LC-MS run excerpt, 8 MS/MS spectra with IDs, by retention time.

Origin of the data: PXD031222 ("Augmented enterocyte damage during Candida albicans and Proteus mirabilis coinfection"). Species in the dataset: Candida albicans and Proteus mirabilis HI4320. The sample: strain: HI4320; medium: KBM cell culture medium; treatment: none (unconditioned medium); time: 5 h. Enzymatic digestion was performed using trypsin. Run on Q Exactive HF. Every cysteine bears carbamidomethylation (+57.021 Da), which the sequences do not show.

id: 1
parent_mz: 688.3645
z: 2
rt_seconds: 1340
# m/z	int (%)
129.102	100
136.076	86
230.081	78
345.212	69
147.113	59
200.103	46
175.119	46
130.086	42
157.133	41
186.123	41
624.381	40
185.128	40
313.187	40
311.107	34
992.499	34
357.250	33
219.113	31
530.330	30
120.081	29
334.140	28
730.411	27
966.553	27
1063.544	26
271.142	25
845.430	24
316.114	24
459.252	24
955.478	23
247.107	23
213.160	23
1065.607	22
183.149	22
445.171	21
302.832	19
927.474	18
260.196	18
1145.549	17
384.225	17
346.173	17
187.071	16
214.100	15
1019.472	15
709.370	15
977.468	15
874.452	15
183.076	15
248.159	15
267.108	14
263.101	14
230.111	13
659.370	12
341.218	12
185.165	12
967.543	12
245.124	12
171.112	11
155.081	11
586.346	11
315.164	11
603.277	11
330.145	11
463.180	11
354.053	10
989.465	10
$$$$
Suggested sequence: YM(ox)VGGRPNQPLK
Confidence in the match: 90%
Modified residues: oxidation on M2
Chemical formula: C60H98N18O17S
Calculated mass: 1374.7078 Da
Bond coverage: 5 of 11
Protein's organism: Proteus mirabilis
Explained peaks:
- y1-H2O, 129.102
- y1-NH3, 130.086
- imm. Y, 136.076
- y1, 147.113
- b2-CH4SO, 247.107
- y2, 260.196
- b2, 311.107
- b3-CH4SO, 346.173
- y3, 357.250
- b9-CH4SO, 955.478
- y9, 966.553
- b9, 1019.472
- y10, 1065.607

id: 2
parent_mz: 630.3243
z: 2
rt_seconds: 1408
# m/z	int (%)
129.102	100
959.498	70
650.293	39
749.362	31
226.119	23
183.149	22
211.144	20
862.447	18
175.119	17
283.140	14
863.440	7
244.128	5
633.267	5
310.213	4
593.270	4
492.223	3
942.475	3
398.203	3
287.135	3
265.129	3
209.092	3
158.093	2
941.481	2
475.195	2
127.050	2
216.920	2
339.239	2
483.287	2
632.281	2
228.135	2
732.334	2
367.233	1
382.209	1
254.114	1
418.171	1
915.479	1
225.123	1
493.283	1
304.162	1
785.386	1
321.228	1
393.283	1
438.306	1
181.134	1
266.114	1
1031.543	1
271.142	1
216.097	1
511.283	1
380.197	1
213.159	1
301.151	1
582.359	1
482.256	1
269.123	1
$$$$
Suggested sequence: GDKPLVGTGMER
Confidence in the match: 99%
Modified residues: none
Chemical formula: C52H90N16O18S
Calculated mass: 1258.6340 Da
Bond coverage: 8 of 11
Protein's organism: Proteus mirabilis
Explained peaks:
- y1-NH3, 158.093
- y1, 175.119
- internal PL-CO, 183.149
- internal PL, 211.144
- internal LV, 213.159
- internal GTG, 216.097
- internal DK, 244.128
- b3-H2O, 283.140
- y2-NH3, 287.135
- b3, 301.151
- y2, 304.162
- internal PLV, 310.213
- internal KPL, 339.239
- internal PLVG, 367.233
- b4-H2O, 380.197
- b4, 398.203
- y3-NH3, 418.171
- internal KPLV, 438.306
- y4-NH3, 475.195
- y4, 492.223
- b5, 511.283
- y5, 593.270
- y6-H2O, 632.281
- y6-NH3, 633.267
- y6, 650.293
- y7-NH3, 732.334
- y7, 749.362
- y8, 862.447
- y9-H2O, 941.481
- y9-NH3, 942.475
- y9, 959.498

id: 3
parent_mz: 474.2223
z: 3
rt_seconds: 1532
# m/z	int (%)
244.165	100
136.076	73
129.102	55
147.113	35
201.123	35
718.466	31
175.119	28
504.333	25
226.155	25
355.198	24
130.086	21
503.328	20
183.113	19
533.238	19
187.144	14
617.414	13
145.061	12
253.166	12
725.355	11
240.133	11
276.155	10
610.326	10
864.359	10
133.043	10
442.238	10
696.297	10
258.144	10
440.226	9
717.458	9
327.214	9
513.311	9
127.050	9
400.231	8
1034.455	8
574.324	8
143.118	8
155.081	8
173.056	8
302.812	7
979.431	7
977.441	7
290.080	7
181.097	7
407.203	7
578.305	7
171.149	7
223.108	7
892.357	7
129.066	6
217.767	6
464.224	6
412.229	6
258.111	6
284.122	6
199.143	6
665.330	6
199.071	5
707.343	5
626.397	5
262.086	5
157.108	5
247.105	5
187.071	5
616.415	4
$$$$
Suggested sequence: DGIRPGEYCEPK
Confidence in the match: 99%
Modified residues: only the fixed ones
Chemical formula: C60H93N17O21S
Calculated mass: 1419.6453 Da
Bond coverage: 6 of 11
Protein's organism: Proteus mirabilis
Explained peaks:
- y1-H2O, 129.102
- y1-NH3, 130.086
- imm. C(cam), 133.043
- imm. Y, 136.076
- a2, 145.061
- y1, 147.113
- internal PG, 155.081
- b2, 173.056
- internal GE, 187.071
- y2-H2O, 226.155
- y2, 244.165
- a3, 258.144
- internal CE-CO, 262.086
- internal PGE, 284.122
- internal CE, 290.080
- internal GIR, 327.214
- y3-H2O, 355.198
- internal RPGE, 440.226
- b4, 442.238
- y4, 533.238
- b6-H2O, 578.305
- y5, 696.297
- b7-H2O, 707.343
- b7, 725.355
- y7-H2O, 864.359

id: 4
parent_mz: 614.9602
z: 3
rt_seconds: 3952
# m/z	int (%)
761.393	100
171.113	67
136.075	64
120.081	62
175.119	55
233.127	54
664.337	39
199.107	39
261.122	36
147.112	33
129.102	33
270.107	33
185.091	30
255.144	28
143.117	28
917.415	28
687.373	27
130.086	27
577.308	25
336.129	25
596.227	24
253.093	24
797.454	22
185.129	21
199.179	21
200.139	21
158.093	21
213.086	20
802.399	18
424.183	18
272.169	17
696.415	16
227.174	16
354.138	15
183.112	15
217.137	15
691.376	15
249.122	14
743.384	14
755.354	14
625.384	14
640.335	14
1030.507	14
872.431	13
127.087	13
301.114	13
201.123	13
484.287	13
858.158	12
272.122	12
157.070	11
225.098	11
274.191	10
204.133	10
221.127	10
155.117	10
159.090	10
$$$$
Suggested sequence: VAPYYGDTSQPSGTFPR
Confidence in the match: 90%
Modified residues: none
Chemical formula: C83H119N21O27
Calculated mass: 1841.8584 Da
Bond coverage: 6 of 16
Protein's organism: Proteus mirabilis
Explained peaks:
- imm. F, 120.081
- imm. Y, 136.075
- a2, 143.117
- y1-NH3, 158.093
- b2, 171.113
- y1, 175.119
- y2-NH3, 255.144
- y2, 272.169
- internal PYY, 424.183
- y5, 577.308
- y6, 664.337
- y7-H2O, 743.384
- y7, 761.393
- y8-NH3, 872.431

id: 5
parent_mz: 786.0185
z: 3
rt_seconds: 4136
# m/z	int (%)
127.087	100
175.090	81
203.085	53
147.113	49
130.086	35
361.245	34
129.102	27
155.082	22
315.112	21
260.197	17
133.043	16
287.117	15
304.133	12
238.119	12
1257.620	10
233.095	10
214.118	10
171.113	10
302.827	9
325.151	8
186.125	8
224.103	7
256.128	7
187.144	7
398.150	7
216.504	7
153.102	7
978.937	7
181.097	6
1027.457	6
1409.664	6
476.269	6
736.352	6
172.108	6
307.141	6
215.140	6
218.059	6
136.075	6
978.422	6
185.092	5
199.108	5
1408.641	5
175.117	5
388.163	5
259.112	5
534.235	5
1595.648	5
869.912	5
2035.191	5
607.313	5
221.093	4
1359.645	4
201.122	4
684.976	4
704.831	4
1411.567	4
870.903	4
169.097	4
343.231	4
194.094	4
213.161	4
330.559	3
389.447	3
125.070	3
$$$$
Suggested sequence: AMTPGCTTQACGLRDEMDTLK
Confidence in the match: 99%
Modified residues: only the fixed ones
Chemical formula: C93H158N28O35S4
Calculated mass: 2355.0327 Da
Bond coverage: 11 of 20
Protein's organism: Proteus mirabilis
Explained peaks:
- internal PG-CO, 127.087
- y1-H2O, 129.102
- y1-NH3, 130.086
- imm. C(cam), 133.043
- y1, 147.113
- internal PG, 155.082
- internal GL, 171.113
- a2, 175.090
- internal TP-H2O, 181.097
- internal TL-CO, 187.144
- internal TP, 199.108
- b2, 203.085
- internal TL, 215.140
- internal GC, 218.059
- internal MT, 233.095
- internal TPG-H2O, 238.119
- internal TPG, 256.128
- y2, 260.197
- b3, 304.133
- internal PGC, 315.112
- y3-H2O, 343.231
- y3, 361.245
- y4, 476.269
- y5, 607.313
- y18+++, 684.976
- y12++, 704.831
- y6, 736.352
- y15++, 869.912
- y17++, 978.422
- y12, 1408.641

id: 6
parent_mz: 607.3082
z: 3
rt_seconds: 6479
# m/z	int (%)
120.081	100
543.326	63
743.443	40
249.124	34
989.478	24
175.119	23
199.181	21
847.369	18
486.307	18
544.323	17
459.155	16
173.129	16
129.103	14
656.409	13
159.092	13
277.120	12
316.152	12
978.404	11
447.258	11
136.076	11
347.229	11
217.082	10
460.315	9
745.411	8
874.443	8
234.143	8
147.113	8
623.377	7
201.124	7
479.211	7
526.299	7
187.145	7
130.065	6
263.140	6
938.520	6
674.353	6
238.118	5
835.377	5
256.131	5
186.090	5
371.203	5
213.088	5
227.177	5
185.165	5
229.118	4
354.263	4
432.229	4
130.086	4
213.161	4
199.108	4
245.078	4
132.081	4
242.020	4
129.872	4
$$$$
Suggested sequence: KPYPDMDMVSIGPTIR
Confidence in the match: 90%
Modified residues: none
Chemical formula: C80H130N20O24S2
Calculated mass: 1818.9008 Da
Bond coverage: 7 of 15
Protein's organism: Proteus mirabilis
Explained peaks:
- imm. Y, 136.076
- y1, 175.119
- internal GPT-H2O, 238.118
- internal GPT, 256.131
- internal PDMD, 459.155
- y4, 486.307
- y5-NH3, 526.299
- y5, 543.326
- y6, 656.409
- y7, 743.443
- b7, 847.369
- b8, 978.404
Likely co-fragmented peptide: FESEVYILSK/2 at m/z 607.82, with y1 147.113, y2 234.143, b2 277.120, y3 347.229, y4 460.315, y5 623.377, y8 938.520

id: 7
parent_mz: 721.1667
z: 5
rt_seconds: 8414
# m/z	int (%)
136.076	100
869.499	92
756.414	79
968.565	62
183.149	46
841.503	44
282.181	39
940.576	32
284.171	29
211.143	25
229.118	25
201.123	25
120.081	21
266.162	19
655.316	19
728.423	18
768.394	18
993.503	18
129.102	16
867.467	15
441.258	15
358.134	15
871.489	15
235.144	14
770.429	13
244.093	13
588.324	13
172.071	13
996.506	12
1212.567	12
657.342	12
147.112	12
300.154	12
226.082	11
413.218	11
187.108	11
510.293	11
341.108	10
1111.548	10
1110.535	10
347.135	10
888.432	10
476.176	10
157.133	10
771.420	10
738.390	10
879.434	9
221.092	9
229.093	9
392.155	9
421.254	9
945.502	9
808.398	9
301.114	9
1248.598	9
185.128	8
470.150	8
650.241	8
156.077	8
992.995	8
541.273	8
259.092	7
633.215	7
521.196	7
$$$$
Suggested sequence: VANRFPAIVYGGNEEPIAIDLDHNEVINQEHK
Confidence in the match: 90%
Modified residues: none
Chemical formula: C159H245N45O51
Calculated mass: 3600.7961 Da
Bond coverage: 14 of 31
Protein's organism: Proteus mirabilis
Explained peaks:
- imm. F, 120.081
- y1-H2O, 129.102
- imm. Y, 136.076
- y1, 147.112
- internal AI-CO, 157.133
- internal GN, 172.071
- internal PI-CO, 183.149
- internal AI, 185.128
- internal ID-CO, 201.123
- internal PI, 211.143
- internal YG, 221.092
- internal NE-H2O, 226.082
- internal GGN, 229.093
- internal ID, 229.118
- internal NE, 244.093
- internal EE, 259.092
- y2-H2O, 266.162
- internal PAI, 282.181
- y2, 284.171
- internal AID, 300.154
- internal GNE, 301.114
- internal GGNE, 358.134
- internal YGGN, 392.155
- y3, 413.218
- b4, 441.258
- internal PIAID, 510.293
- y4, 541.273
- b5, 588.324
- y5, 655.316
- a7, 728.423
- b7, 756.414
- y6, 768.394
- a8, 841.503
- y7, 867.467
- b8, 869.499
- y15-NH3++, 879.434
- a9, 940.576
- b9, 968.565
- y17++, 992.995
- y8, 996.506

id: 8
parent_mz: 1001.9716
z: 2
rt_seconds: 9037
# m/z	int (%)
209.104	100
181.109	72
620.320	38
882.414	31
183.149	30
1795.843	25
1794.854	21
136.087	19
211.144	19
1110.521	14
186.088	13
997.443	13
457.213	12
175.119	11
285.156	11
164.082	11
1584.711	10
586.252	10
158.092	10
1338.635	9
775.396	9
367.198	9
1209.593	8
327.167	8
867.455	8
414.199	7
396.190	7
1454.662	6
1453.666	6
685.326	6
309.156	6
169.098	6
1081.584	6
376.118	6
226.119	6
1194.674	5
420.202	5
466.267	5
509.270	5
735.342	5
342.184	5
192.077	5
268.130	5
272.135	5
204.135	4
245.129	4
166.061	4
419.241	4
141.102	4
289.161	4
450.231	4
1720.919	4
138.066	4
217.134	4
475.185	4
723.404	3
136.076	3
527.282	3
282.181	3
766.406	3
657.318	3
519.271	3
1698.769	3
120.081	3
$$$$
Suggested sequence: HAPIMDEVLDFDTVMNR
Confidence in the match: 99%
Modified residues: none
Chemical formula: C86H135N23O28S2
Calculated mass: 2001.9288 Da
Bond coverage: 14 of 16
Protein's organism: Proteus mirabilis
Explained peaks:
- imm. F, 120.081
- internal AP-CO, 141.102
- y1-NH3, 158.092
- internal AP, 169.098
- y1, 175.119
- a2, 181.109
- internal PI-CO, 183.149
- b2, 209.104
- internal PI, 211.144
- y2-NH3, 272.135
- internal API, 282.181
- y2, 289.161
- internal PIM, 342.184
- internal MDE, 376.118
- b4, 419.241
- y3, 420.202
- internal PIMD, 457.213
- internal MDEV, 475.185
- y4, 519.271
- internal PIMDE, 586.252
- y5, 620.320
- internal PIMDEV, 685.326
- y6, 735.342
- y7, 882.414
- y8, 997.443
- y9, 1110.521
- y10, 1209.593
- y11, 1338.635
- y12, 1453.666
- y12 13C, 1454.662
- y13, 1584.711
- y15, 1794.854
- y15 13C, 1795.843